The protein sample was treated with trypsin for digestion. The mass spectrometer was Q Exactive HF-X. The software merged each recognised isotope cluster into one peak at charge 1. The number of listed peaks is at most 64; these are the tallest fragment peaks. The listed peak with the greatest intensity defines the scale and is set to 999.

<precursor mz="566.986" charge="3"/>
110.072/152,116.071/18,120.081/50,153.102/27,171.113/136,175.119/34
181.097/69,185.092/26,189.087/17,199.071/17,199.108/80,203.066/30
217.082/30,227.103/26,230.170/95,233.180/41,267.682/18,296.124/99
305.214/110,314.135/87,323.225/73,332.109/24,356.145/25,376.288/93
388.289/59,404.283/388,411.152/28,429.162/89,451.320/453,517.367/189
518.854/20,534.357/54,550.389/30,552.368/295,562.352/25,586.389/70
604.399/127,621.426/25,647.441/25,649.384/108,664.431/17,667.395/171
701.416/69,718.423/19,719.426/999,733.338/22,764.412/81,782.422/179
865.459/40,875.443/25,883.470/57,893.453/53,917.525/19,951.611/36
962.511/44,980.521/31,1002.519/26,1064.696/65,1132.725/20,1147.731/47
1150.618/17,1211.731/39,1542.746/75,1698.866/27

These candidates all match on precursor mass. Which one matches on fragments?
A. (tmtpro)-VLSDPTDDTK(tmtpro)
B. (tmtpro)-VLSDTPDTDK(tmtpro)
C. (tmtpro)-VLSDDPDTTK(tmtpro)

Answer A: (tmtpro)-VLSDPTDDTK(tmtpro). Matched b and y fragment ions: 11 for A, 9 for B and 7 for C.

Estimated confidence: almost certain
Assignments: 451.320 y1, 552.368 y2, 667.395 y3, 782.422 y4, 883.470 y5, 980.521 y6, 404.283 b1, 517.367 b2, 604.399 b3, 719.426 b4, 917.525 b6, 534.357 y2-H2O, 267.682 y2-H2O++, 649.384 y3-H2O, 764.412 y4-H2O, 865.459 y5-H2O, 962.511 y6-H2O, 586.389 b3-H2O, 701.416 b4-H2O, 376.288 a1, 171.113 internal PT-CO, 181.097 internal PT-H2O, 189.087 internal TD-CO, 199.071 internal TD-H2O, 199.108 internal PT, 203.066 internal SD, 217.082 internal TD, 296.124 internal DPT-H2O, 314.135 internal DPT, 332.109 internal TDD, 429.162 internal DPTD, 305.214 whole tag